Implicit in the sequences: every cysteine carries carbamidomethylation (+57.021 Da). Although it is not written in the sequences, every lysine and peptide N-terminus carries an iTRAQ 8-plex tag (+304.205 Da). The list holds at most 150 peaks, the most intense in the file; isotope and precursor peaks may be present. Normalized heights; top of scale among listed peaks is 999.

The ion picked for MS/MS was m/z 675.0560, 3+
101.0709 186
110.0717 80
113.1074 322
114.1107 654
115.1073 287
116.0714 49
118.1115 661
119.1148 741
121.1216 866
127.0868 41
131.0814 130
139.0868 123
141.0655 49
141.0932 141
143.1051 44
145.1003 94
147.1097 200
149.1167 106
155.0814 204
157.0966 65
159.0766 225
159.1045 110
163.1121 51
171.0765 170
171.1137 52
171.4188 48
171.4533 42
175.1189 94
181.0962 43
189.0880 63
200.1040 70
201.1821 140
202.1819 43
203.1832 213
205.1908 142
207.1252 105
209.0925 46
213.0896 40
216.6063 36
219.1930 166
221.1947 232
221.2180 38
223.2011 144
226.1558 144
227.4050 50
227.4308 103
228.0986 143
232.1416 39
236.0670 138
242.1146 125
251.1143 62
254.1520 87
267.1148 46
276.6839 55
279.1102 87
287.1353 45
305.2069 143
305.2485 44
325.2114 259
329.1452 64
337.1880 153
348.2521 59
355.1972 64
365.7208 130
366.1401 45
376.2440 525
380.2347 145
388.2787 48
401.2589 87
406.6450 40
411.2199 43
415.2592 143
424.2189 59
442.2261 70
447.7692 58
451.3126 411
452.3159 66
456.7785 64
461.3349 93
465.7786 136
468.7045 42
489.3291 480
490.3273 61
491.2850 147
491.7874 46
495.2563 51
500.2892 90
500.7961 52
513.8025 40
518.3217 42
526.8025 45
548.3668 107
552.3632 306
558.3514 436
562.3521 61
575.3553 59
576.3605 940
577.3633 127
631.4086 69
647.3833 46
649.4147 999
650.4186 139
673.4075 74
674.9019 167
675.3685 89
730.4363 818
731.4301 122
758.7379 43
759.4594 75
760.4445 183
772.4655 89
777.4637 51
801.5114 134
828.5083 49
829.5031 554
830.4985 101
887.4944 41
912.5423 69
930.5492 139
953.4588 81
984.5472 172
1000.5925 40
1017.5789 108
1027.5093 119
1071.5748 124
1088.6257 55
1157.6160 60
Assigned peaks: 649.4147 [y3]; 576.3605 [b3]; 121.1216 [reporter ion]; 730.4363 [b5]; 119.1148 [reporter ion]; 118.1115 [reporter ion]; 114.1107 [reporter ion]; 829.5031 [b6]; 376.2440 [b1]; 489.3291 [b2]; 558.3514 [b3-H2O]; 451.3126 [y1]; 113.1074 [reporter ion]; 552.3632 [y2]; 115.1073 [reporter ion]; 325.2114 [y3²⁺]; 159.0766 [SA internal]; 155.0814 [PG internal]; 101.0709 [Q immonium]; 760.4445 [y4-NH3]; 380.2347 [y4-H2O²⁺]; 930.5492 [b7]; 650.4186 [y3 iso1]; 801.5114 [a6]; 131.0814 [SA-CO internal]; 577.3633 [b3 iso1]; 1017.5789 [b8]; 548.3668 [a3]; 461.3349 [a2]; 759.4594 [y4-H2O]; 673.4075 [b4]; 442.2261 [PGVTS internal]; 631.4086 [y3-H2O]; 912.5423 [b7-H2O]; 452.3159 [y1 iso1]; 157.0966 [GV internal]; 355.1972 [LSPG internal]; 1157.6160 [b10-H2O]; 348.2521 [a1]; 276.6839 [y2²⁺]; 1088.6257 [b9]; 777.4637 [y4]; 141.0655 [SA-H2O internal]; 127.0868 [PG-CO internal]
Best candidate: ALSPGVTSASAQPTK
Estimated probability: 0.99
PTMs: only the fixed ones | Calculated monoisotopic mass: 2022.1571 Da | Precursor mass error: -5.4 ppm | Intensity explained: 62% | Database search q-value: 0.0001 | Neutral mass: 2022.146 Da

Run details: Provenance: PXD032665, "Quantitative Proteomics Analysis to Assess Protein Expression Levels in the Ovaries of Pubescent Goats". The specimen is from Capra hircus. Experimental condition: strain: Anhui white goat; material: ovary; itraq mix: prepubertal and pubertal ovaries. Protein cleavage by trypsin. These spectra were measured on Q Exactive HF.